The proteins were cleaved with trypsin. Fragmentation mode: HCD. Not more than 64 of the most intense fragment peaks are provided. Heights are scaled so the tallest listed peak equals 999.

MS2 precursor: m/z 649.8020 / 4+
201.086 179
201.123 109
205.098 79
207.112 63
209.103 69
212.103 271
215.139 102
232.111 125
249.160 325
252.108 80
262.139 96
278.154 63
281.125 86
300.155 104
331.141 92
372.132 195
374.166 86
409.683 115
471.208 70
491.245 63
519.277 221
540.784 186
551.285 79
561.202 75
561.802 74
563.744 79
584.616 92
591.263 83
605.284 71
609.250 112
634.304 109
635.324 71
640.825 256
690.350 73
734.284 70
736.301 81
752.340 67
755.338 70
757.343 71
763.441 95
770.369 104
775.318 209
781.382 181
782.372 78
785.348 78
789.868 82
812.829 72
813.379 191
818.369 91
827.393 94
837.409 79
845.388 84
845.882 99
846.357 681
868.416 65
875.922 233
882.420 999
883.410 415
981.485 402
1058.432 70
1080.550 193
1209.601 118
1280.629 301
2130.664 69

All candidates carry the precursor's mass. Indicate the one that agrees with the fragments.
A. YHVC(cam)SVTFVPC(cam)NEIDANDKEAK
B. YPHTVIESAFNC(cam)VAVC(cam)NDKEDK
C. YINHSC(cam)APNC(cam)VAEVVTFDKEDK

Candidate C: YINHSC(cam)APNC(cam)VAEVVTFDKEDK. Totals of matched b and y ions: 1 for A, 4 for B and 20 for C.

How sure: 99%
Assigned peaks:
* 262.14 = y2
* 519.28 = y4
* 634.30 = y5
* 212.10 = y5(3+)
* 781.38 = y6
* 882.42 = y7
* 981.49 = y8
* 491.25 = y8(2+)
* 1080.55 = y9
* 540.78 = y9(2+)
* 1209.60 = y10
* 1280.63 = y11
* 640.83 = y11(2+)
* 690.35 = y12(2+)
* 770.37 = y13(2+)
* 827.39 = y14(2+)
* 875.92 = y15(2+)
* 775.32 = b6
* 846.36 = b7
* 609.25 = b10(2+)
* 374.17 = b3-17
* 249.16 = a2
* 201.09 = internal-AE
* 201.12 = internal-VT
* 252.11 = internal-NH
* 300.16 = internal-VAE
* 331.14 = internal-C(cam)VA
* 372.13 = internal-PNC(cam)